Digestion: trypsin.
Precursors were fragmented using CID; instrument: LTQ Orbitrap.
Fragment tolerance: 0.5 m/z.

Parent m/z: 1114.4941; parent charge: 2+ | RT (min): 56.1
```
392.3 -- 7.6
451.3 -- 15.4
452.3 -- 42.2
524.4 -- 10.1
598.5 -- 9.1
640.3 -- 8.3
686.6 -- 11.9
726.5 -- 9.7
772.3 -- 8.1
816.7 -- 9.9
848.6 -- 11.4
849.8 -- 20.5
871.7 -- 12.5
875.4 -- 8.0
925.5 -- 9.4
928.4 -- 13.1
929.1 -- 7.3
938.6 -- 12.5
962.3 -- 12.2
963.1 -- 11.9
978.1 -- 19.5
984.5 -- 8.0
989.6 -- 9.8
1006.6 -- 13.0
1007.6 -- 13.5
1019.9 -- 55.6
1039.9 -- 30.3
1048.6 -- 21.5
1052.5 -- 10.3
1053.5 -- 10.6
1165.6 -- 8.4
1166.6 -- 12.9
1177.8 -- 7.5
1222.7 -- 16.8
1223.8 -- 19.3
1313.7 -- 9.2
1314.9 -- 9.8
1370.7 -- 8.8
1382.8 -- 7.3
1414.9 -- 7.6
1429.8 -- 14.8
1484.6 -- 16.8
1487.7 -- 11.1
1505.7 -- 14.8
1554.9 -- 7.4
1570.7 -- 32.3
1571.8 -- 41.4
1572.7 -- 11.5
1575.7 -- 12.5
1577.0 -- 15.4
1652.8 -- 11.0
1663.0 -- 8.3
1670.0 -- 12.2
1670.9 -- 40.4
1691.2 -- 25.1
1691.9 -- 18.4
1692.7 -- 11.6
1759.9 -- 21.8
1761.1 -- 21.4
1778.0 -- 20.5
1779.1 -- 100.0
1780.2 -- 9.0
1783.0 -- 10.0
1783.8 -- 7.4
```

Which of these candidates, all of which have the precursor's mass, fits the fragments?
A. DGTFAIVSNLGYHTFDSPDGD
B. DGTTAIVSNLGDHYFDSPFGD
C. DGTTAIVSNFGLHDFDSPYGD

C fits best.

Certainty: firm
Ions assigned: 1019.9 = b19++ or y19-H2O++, 1570.7 = y14, 1691.2 = b16, 1759.9 = b17-H2O, 1778.0 = b17, 978.1 = y18++, 1222.7 = y11, 451.3 = y4, 1006.6 = b10, 1575.7 = b15, 1670.0 = y15, 1652.8 = y15-NH3, 1052.5 = y9, 1783.0 = y16, 989.6 = b10-NH3, 1313.7 = b13, 1165.6 = y10, 1783.8 = y16 13C, 929.1 = b18-H2O++